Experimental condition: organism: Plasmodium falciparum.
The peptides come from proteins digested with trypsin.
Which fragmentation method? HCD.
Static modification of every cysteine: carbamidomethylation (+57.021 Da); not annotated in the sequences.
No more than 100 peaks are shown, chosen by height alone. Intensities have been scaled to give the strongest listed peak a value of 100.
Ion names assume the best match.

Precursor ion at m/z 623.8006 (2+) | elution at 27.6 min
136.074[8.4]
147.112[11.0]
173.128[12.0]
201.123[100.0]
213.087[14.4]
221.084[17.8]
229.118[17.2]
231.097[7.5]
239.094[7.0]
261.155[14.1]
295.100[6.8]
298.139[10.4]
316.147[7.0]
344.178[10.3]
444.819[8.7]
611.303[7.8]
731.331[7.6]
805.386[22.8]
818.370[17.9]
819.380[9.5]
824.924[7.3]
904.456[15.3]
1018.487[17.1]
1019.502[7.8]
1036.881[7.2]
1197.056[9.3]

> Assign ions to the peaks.
136.074,imm(Y)
147.112,y1
201.123,a2
229.118,b2
261.155,y2
298.139,b3-H2O
316.147,b3
731.331,y6
805.386,b8-H2O
818.370,y7
819.380,y7 M+1
1018.487,y9

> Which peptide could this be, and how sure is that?
DISLSSYGYNK (0.99)

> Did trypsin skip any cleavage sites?
The peptide contains none.

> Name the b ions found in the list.
b2 and b3.

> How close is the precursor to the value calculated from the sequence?
Expected m/z 623.8011; deviation -0.9 ppm.

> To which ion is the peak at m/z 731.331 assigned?
mz=731.331; ion=y6; description=the last 6 residues (SYGYNK), charge 1+